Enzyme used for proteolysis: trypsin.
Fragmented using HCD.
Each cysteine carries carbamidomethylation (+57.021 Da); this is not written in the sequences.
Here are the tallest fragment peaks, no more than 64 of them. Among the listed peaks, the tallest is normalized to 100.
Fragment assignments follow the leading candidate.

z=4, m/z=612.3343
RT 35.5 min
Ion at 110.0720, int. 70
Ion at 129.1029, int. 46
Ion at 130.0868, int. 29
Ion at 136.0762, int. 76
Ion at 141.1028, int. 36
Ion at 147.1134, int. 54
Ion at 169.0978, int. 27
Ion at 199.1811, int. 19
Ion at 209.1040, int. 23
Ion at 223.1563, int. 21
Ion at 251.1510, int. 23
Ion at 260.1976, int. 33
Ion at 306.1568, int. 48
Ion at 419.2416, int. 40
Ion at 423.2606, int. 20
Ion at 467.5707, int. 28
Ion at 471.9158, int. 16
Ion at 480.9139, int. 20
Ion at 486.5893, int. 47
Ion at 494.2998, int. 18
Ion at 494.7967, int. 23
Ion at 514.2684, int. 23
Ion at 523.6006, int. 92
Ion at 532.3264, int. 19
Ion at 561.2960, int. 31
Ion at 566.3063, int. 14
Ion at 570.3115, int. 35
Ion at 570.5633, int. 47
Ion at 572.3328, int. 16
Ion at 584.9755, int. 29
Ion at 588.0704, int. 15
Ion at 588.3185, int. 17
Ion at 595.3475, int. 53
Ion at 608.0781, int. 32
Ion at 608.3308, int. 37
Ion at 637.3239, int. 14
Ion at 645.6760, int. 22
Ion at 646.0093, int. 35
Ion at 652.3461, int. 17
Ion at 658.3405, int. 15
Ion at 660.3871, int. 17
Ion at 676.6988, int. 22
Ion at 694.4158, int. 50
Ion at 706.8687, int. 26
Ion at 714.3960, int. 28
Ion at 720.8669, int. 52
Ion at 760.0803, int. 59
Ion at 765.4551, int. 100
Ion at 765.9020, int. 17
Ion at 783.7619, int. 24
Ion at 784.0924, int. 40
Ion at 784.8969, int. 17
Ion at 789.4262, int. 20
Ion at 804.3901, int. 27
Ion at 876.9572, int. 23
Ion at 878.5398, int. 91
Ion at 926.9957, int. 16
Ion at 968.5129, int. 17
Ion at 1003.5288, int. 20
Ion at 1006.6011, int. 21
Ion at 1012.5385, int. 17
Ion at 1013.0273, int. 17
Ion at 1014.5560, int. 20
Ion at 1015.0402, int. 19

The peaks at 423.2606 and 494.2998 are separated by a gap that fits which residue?
Delta = 71.0392; match: alanine (A) (residue mass 71.0371).

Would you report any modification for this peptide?
No modifications to list.

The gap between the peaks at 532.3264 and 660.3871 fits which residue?
With a residue mass of 128.0586, glutamine (Q) matches the gap of 128.0607.

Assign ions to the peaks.
147.1134 → y1 +K
260.1976 → y2 +L
423.2606 → y3 +Y
494.2998 → y4 +A
595.3475 → y5 +T
694.4158 → y6 +V
765.4551 → y7 +A
878.5398 → y8 +L
1006.6011 → y9 +Q
572.3328 → y10^2 +H
676.6988 → y17^3
714.3960 → y18^3 +I
760.0803 → y19^3 +H
570.3115 → y19^4
783.7619 → y20^3 +A
588.0704 → y20^4
169.0978 → b2 +PA
306.1568 → b3 +H
419.2416 → b4 +I
532.3264 → b5 +L
660.3871 → b6 +Q
789.4262 → b7 +E
720.8669 → b12^2
480.9139 → b12^3
784.8969 → b13^2 +Q
523.6006 → b13^3
561.2960 → b14^3 +L
876.9572 → b15^2 +A
584.9755 → b15^3
1012.5385 → b18^2 +VTA
129.1029 → y1-H2O
130.0868 → y1-NH3
494.7967 → y9-H2O^2
968.5129 → b17-NH3^2
1003.5288 → b18-H2O^2
141.1028 → a2
608.0781 → p-NH3^4
209.1040 → int AH
223.1563 → int HI-CO
251.1510 → int HI
110.0720 → Imm-H
136.0762 → Imm-Y
570.5633 → y19^4 13C
588.3185 → y20^4 13C
608.3308 → p-NH3^4 13C
784.0924 → y20^3 13C

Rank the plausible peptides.
PAHILQEKEEQHQLAVTAYLK
Chance of being right: 99%